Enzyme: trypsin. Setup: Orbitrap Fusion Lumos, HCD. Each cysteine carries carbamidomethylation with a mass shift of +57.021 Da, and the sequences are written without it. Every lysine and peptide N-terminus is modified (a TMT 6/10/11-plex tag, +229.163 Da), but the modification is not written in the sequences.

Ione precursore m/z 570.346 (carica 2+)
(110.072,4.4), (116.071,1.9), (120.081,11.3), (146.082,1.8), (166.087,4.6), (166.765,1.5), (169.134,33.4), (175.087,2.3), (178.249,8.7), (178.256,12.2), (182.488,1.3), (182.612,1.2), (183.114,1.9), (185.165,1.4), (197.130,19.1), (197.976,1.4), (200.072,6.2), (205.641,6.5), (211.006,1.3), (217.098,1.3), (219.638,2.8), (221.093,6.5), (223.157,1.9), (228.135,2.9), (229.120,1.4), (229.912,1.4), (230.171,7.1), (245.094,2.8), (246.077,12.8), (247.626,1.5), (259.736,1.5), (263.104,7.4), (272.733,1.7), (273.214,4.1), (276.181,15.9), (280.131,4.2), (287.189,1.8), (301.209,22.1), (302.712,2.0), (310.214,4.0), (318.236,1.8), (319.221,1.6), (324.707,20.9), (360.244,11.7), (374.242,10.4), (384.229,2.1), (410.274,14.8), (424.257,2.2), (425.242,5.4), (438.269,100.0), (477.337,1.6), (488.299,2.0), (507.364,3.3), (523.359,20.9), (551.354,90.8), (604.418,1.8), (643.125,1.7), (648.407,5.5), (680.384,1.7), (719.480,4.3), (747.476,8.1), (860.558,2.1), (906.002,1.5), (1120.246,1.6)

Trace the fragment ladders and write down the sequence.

The precursor ion (m/z 570.346, charge 2+) has a neutral mass of 1138.677 Da.

b ladder as read from the N-terminus, with a proton (1.007) as the base:
b1 301.209: +300.202 = A with the terminal +229.16
b2 438.269: +137.060 = H
b3 551.354: +113.085 = L/I
b4 648.407: +97.053 = P
b5 747.476: +99.069 = V
b6 860.558: +113.082 = L/I
The gap from the last b ion to the whole peptide (MH+, less water) is 261.12, which corresponds to tentatively F + N, order unknown

From these steps alone: AHLPVL[261.12 Da]. L is written for L/I.

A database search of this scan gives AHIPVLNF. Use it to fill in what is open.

- NF: calculated 261.111, observed 261.12
Total: 1138.670 Da calculated, 1138.677 Da from the precursor.

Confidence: confident, 99%
Ions assigned:
  110.072 imm H
  120.081 imm F
  166.087 y1
  169.134 int(PV-CO)
  197.130 int(PV)
  228.135 int(LN)
  230.171 intact tag
  263.104 y2-NH3
  273.214 a1
  280.131 y2
  301.209 b1
  310.214 int(IPV)
  324.707 b4++
  374.242 b5++
  410.274 a2
  424.257 int(PVLN)
  438.269 b2
  523.359 a3
  551.354 b3
  648.407 b4
  719.480 a5
  747.476 b5
  860.558 b6